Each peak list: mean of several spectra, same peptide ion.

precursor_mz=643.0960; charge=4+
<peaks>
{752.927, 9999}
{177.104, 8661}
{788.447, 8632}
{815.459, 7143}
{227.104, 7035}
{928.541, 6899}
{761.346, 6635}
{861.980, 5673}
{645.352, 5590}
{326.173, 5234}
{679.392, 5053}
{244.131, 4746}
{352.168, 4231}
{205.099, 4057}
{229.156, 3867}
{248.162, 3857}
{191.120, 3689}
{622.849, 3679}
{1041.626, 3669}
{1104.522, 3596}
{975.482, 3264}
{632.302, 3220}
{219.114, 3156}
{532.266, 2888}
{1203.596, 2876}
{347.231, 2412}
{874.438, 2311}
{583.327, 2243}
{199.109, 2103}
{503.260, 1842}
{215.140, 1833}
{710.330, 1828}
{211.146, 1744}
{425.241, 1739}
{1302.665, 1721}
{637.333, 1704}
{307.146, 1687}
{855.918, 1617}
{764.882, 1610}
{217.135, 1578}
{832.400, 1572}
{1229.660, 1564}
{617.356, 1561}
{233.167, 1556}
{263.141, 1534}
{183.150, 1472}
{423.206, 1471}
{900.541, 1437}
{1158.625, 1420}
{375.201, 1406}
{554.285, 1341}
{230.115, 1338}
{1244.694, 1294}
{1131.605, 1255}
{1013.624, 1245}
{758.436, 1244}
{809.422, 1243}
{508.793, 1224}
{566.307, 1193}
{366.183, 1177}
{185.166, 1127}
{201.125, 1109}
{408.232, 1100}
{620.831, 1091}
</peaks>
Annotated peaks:
  326.17 int(PEV)
  375.20 y3
  408.23 b7++
  425.24 int(PEVV)
  503.26 y4
  532.27 b4
  554.29 int(PEVVE)
  617.36 a5
  632.30 y5
  645.35 b5
  758.44 b6
  761.35 y6
  764.88 y13++
  815.46 b7
  874.44 y7
  900.54 a8
  928.54 b8
  975.48 y8
  1013.62 a9
  1041.63 b9
  1104.52 y9
  1203.60 y10
  1302.67 y11
Call: RNFNLLGLLPEVVETIEEQAER (prob. 0.99)
Bond coverage: 15 of 21; Source protein: NAD-dependent malic enzyme (maeA, P26616); Protein positions: 38-59; Protein's organism: Escherichia coli; Residues whose order the peaks leave open: R1-N4, P10-E11, A20-R22

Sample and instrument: Source species: Escherichia coli. The fragmentation method was HCD.